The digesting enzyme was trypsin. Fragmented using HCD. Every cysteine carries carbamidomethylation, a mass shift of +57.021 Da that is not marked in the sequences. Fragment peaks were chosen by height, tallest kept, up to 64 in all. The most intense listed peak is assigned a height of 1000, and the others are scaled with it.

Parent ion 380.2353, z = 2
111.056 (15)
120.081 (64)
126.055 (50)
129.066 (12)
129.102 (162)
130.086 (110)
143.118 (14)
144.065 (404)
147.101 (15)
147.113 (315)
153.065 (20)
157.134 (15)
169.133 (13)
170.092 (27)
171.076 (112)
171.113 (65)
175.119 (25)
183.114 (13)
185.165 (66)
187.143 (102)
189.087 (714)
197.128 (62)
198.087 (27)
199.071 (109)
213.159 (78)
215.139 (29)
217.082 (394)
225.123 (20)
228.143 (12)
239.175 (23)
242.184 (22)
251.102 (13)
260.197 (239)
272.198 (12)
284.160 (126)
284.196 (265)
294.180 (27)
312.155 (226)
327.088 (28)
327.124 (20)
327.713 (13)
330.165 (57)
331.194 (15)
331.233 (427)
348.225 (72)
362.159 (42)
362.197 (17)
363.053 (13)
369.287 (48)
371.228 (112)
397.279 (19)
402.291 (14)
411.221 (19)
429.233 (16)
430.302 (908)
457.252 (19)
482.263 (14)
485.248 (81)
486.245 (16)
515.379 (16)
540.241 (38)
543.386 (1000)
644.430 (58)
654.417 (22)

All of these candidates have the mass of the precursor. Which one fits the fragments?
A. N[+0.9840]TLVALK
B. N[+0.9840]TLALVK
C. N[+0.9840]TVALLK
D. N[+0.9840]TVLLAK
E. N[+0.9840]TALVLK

A, sequence N[+0.9840]TLVALK. How many b and y ions match? 10 for A, 7 for B, 6 for C, 7 for D and 6 for E.

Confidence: 0.99
Assigned peaks: 147.113 is y1 | 260.197 is y2 | 331.233 is y3 | 430.302 is y4 | 543.386 is y5 | 272.198 is y5 2+ | 644.430 is y6 | 217.082 is b2 | 330.165 is b3 | 429.233 is b4 | 129.102 is y1-H2O | 130.086 is y1-NH3 | 242.184 is y2-H2O | 199.071 is b2-H2O | 312.155 is b3-H2O | 411.221 is b4-H2O | 482.263 is b5-H2O | 189.087 is a2 | 371.228 is prec-H2O 2+ | 143.118 is internal VA-CO | 171.113 is internal VA | 185.165 is internal LV-CO | 187.143 is internal TL-CO | 197.128 is internal TL-H2O | 213.159 is internal LV | 215.139 is internal TL | 284.196 is internal LVA | 397.279 is internal LVAL